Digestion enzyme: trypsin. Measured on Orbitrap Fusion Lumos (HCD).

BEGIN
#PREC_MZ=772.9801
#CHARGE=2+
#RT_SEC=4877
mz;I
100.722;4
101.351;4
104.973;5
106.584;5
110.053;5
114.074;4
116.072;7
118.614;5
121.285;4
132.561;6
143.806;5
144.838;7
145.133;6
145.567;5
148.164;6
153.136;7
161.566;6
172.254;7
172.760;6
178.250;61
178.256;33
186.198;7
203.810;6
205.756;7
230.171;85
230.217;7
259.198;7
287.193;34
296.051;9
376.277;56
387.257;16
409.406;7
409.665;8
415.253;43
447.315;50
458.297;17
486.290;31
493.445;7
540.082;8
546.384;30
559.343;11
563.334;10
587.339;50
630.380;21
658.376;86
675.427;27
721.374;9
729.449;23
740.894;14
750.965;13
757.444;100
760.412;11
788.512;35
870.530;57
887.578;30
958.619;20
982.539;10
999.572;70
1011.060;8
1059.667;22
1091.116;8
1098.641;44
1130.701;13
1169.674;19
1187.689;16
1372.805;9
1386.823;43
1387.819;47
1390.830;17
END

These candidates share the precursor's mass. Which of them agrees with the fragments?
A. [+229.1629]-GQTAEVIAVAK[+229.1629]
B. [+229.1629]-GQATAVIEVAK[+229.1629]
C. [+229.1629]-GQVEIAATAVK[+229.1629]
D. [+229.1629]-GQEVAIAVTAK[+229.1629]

Answer: B
b and y ions that find a matching peak: 11 for A, 19 for B, 7 for C and 7 for D.

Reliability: confident, 99%
Identified fragments: 230.17 = tag ion, 259.20 = a1+, 287.19 = b1+, 376.28 = y1+, 387.26 = a2+, 415.25 = b2+, 447.32 = y2+, 458.30 = a3+, 486.29 = b3+, 546.38 = y3+, 559.34 = a4+, 587.34 = b4+, 630.38 = a5+, 658.38 = b5+, 675.43 = y4+, 729.45 = a6+, 757.44 = b6+, 788.51 = y5+, 870.53 = b7+, 887.58 = y6+, 958.62 = y7+, 982.54 = b8-NH3+, 999.57 = b8+, 1059.67 = y8+, 1098.64 = b9+, 1130.70 = y9+, 1169.67 = b10+